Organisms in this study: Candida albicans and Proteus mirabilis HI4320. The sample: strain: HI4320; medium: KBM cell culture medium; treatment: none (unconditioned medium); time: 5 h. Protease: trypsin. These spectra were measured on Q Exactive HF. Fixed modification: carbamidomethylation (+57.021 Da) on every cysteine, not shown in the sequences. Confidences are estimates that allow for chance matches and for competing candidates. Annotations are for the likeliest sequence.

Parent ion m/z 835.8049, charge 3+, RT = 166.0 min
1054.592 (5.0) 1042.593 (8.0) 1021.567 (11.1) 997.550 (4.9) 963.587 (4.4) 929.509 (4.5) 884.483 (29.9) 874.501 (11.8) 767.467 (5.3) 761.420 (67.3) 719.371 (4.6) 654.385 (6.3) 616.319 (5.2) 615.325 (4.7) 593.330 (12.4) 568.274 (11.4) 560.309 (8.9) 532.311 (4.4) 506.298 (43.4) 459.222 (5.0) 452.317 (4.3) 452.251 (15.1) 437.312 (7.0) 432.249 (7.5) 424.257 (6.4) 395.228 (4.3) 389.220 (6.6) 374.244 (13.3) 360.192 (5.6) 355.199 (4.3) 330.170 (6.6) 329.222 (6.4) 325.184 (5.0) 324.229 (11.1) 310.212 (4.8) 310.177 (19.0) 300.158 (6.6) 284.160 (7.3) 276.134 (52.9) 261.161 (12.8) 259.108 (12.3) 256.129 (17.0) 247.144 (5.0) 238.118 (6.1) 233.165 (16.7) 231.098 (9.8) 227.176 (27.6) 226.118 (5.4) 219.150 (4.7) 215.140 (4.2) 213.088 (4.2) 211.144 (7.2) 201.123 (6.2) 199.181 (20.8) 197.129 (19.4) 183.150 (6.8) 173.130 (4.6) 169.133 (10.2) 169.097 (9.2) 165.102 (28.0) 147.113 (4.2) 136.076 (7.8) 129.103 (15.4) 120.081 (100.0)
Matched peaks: 147.113 y1 +K | 310.177 y2 +Y | 506.298 y4 +PV | 593.330 y5 +S | 761.420 y7 +PA | 874.501 y8 +L | 1021.567 y9 +F | 276.134 b2 +FQ | 389.220 b3 +L | 719.371 b6 +SDK | 360.192 b6 2+ | 929.509 b8 +PL | 1042.593 b9 +L | 129.103 y1-H2O | 259.108 b2-NH3 | 459.222 b4-NH3 | 169.097 internal-PA | 169.133 internal-PV-CO | 173.130 internal-LS-CO | 183.150 internal-PL-CO | 197.129 internal-PV | 199.181 internal-LL-CO | 201.123 internal-LS | 211.144 internal-PL | 213.088 internal-TE-H2O | 215.140 internal-LT | 219.150 internal-VF-CO | 227.176 internal-LL | 231.098 internal-TE | 233.165 internal-FL-CO | 238.118 internal-PAS-H2O | 247.144 internal-VF | 256.129 internal-PAS | 261.161 internal-FL | 284.160 internal-SPV | 324.229 internal-PLL | 355.199 internal-ASPV | 437.312 internal-PLLL | 452.251 internal-PASPV | 120.081 imm(F) | 136.076 imm(Y)
Top hit: FQLSDKPLLLTEVFLPASPVYK, very strong
PTMs: none | Elemental formula: C121H189N25O32 | Monoisotopic mass: 2504.3930 Da | Matched intensity: 77% | Species: Proteus mirabilis | Precursor neutral mass: 2504.393 Da | Order not fixed by the main ion series: F1-Q2, S4-K6, P7-L8, L10-V13, P16-A17, P19-V20